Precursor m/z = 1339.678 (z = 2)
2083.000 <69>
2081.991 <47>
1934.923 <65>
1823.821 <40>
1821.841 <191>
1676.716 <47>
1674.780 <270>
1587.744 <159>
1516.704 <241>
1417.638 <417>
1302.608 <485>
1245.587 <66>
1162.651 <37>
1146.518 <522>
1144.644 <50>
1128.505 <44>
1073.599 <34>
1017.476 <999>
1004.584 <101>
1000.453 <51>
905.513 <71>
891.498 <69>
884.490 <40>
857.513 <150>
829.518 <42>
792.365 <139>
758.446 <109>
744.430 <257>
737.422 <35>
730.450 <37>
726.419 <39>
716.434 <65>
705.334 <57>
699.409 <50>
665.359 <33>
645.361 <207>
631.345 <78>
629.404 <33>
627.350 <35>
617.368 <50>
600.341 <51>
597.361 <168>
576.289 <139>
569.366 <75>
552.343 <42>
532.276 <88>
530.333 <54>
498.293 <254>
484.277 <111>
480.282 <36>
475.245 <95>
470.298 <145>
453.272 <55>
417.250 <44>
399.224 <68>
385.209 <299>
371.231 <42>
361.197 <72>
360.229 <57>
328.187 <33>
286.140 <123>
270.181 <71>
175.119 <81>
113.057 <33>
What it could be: {"VLDGLVFLFSAVDGVEPQSETNWR": "99%"}
Chemical formula: C122H184N30O38 | Source protein: Elongation factor G (fusA, F0REZ0) | Protein positions: 109-132 | Order taken from the database: V1-D3, P17-Q18
Matched peaks:
y_1 175.119
y_2 361.197
y_3 475.245
y_4 576.289
y_5 705.334
y_6 792.365
y_8 1017.476
y_9 1146.518
y_10 1245.587
y_11 1302.608
y_12 1417.638
y_13 1516.704
y_14 1587.744
y_15 1674.780
y_16 1821.841
y_17 1934.923
y_18 2081.991
b_3 328.187
b_4 385.209
b_5 498.293
b_6 597.361
b_7 744.430
b_8 857.513
b_9 1004.584
b_11 1162.651
y_8-NH3 1000.453
y_9-H2O 1128.505
b_5-H2O 480.282
b_7-H2O 726.419
b_10-H2O 1073.599
b_11-H2O 1144.644
a_5 470.298
a_6 569.366
a_7 716.434
a_8 829.518
internal GLV 270.181
internal LDG 286.140
internal LVF 360.229
internal LDGL 399.224
internal GLVF 417.250
y_18 iso1 2083.000

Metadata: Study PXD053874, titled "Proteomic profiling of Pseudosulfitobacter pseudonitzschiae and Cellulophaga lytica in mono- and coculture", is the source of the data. Species in the dataset: Cellulophaga lytica and Pseudosulfitobacter pseudonitzschiae. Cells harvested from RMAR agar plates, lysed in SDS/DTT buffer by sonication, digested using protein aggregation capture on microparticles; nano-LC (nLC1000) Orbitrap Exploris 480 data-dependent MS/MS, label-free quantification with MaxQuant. The sample: material: cells from agar colonies; medium: RMAR agar (1.2% agar). Proteolytic enzyme: trypsin. MS2 spectra: HCD, acquired on Orbitrap Exploris 480.